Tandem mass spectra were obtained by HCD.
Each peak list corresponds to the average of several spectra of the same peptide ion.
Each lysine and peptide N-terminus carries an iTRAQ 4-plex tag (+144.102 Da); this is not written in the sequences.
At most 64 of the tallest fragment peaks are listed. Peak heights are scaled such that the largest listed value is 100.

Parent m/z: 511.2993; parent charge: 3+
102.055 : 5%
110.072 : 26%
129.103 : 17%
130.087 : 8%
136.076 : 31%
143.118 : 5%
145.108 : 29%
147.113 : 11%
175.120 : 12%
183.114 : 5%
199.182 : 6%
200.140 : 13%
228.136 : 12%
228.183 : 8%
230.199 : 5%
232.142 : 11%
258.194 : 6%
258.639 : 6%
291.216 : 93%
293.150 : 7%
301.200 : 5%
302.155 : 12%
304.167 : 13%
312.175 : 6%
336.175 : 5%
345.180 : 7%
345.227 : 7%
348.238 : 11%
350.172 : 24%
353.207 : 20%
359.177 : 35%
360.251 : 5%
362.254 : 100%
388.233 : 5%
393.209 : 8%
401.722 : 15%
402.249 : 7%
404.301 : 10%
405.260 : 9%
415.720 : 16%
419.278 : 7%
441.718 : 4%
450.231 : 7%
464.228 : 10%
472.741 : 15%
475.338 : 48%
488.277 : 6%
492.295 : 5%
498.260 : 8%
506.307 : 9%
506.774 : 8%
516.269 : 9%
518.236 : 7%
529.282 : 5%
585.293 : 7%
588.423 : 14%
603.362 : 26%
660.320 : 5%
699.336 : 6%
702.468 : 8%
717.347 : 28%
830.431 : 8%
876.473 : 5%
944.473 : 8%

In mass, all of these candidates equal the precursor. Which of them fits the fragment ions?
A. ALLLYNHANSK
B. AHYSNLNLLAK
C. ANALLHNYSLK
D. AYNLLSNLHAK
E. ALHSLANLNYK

Answer: B

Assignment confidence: 99%
Peak assignments: imm. H (110.072) | imm. Y (136.076) | whole tag (145.108) | internal NL-CO (200.140) | internal NL (228.136) | b3 2+ (258.639) | y1 (291.216) | b4-H2O 2+ (293.150) | b4 2+ (302.155) | y2-NH3 (345.227) | b5-H2O 2+ (350.172) | b2 (353.207) | b5 2+ (359.177) | y2 (362.254) | b6 2+ (415.720) | b7-NH3 2+ (464.228) | b7 2+ (472.741) | y3 (475.338) | a3 (488.277) | b3-H2O (498.260) | b3 (516.269) | b8 2+ (529.282) | b4-H2O (585.293) | y4 (588.423) | b5-H2O (699.336) | y5 (702.468) | b5 (717.347) | b6 (830.431) | b7 (944.473)